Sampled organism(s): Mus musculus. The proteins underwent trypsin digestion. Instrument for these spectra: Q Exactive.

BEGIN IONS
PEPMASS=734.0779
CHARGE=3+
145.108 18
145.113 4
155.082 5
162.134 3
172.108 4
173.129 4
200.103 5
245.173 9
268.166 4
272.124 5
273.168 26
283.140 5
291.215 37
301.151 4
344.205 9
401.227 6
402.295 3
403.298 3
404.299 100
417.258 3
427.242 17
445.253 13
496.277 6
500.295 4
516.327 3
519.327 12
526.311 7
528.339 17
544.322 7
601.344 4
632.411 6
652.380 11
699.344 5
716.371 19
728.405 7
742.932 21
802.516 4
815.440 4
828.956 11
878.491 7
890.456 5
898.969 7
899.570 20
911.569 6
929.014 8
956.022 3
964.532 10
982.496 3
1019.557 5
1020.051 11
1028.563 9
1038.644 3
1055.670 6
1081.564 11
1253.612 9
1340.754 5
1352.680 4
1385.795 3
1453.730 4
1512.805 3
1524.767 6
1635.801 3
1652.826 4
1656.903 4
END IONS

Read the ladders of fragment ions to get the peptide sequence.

A precursor at m/z 734.0779 with charge 3+ means a neutral mass of 2199.212 Da.

y series from the C-terminal end, starting value H2O + H+ (19.018):
y1 291.215: +272.197 = K(+144.10)
y2 404.299: +113.084 = L/I
y3 519.327: +115.028 = D
y4 632.411: +113.084 = L/I
y6 802.516: +170.105 = maybe A + V, or G + L/I; order not shown
y7 899.570: +97.054 = P
y8 1055.670: +156.100 = R
y ion 1385.795: +330.125 = residues left unassigned
y ion 1656.903: +271.108 = residues left unassigned
From the end of the y ladder to the whole peptide (MH+): 543.32 = residues left unassigned

b series | from N-terminus | start H+ (1.007):
b1 273.168: +272.161 = Q with the terminal +144.10
b2 344.205: +71.037 = A
b3 445.253: +101.048 = T
b4 544.322: +99.069 = V
b5 601.344: +57.022 = G
b6 716.371: +115.027 = D
b7 815.440: +99.069 = V

Putting the steps together: (itraq4)-QATVGDV[330.125]RP[170.105]LDLK(itraq4). This is not a full sequence. Any L could be I.

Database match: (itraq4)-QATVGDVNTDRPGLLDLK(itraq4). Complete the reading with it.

- NTD: calculated 330.118, observed 330.125
- GL: calculated 170.106, observed 170.105
Whole peptide: calculated 2199.210 Da, measured 2199.212.

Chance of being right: 99%
Peaks accounted for:
* 145.108 = intact tag
* 155.082 = internal PG
* 245.173 = a1
* 268.166 = internal PGL
* 272.124 = internal VGD
* 273.168 = b1
* 291.215 = y1
* 344.205 = b2
* 404.299 = y2
* 417.258 = a3
* 427.242 = b3-H2O
* 445.253 = b3
* 496.277 = internal PGLLD
* 516.327 = a4
* 519.327 = y3
* 526.311 = b4-H2O
* 528.339 = y8++
* 544.322 = b4
* 601.344 = b5
* 632.411 = y4
* 699.344 = b6-NH3
* 716.371 = b6
* 728.405 = p-NH3+++
* 742.932 = y12++
* 802.516 = y6
* 815.440 = b7
* 828.956 = y14++
* 878.491 = y15++
* 890.456 = b16-NH3++
* 898.969 = b16++
* 899.570 = y7
* 929.014 = y16++
* 956.022 = y17-NH3++
* 964.532 = y17++
* 1038.644 = y8-NH3
* 1055.670 = y8
* 1385.795 = y11
* 1656.903 = y14